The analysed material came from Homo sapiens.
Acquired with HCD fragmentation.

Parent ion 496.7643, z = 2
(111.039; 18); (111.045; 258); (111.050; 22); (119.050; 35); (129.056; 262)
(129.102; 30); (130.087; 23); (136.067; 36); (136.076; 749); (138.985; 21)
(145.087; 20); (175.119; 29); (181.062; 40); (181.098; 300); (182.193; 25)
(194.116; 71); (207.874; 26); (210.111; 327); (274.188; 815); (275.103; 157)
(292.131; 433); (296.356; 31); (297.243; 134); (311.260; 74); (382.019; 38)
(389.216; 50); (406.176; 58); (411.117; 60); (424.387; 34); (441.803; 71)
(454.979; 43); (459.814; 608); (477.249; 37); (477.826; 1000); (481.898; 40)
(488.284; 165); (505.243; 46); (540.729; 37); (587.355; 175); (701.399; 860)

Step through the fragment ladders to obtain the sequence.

A neutral mass of 991.514 Da follows from the precursor at m/z 496.7643 with charge 2+.

y series | from C-terminus | start H2O + H+ (19.018):
y1 175.119: +156.101 = R
y2 274.188: +99.069 = V
y3 389.216: +115.028 = D
y4 488.284: +99.068 = V
y5 587.355: +99.071 = V
y6 701.399: +114.044 = N
Subtracting the last y ion from MH+: 291.12 = possibly Q + Y

b series (read from the N-terminus; start 1.007, a proton):
b2 292.131: +291.124 = possibly Q + Y
b3 406.176: +114.045 = N
b4 505.243: +99.067 = V

Combined: [gap 291.124]NVVDVR. These steps give only the mass of each gap.

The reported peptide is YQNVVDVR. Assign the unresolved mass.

- YQ: calculated 291.122, observed 291.124
Calculated mass 991.509 Da; observed 991.514 Da.

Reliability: 0.99
Ion assignments: {"136.076": "imm Y", "175.119": "y(1)", "274.188": "y(2)", "275.103": "b(2)-NH3", "292.131": "b(2)", "389.216": "y(3)", "406.176": "b(3)", "477.249": "a(4)", "488.284": "y(4)", "505.243": "b(4)", "587.355": "y(5)", "701.399": "y(6)"}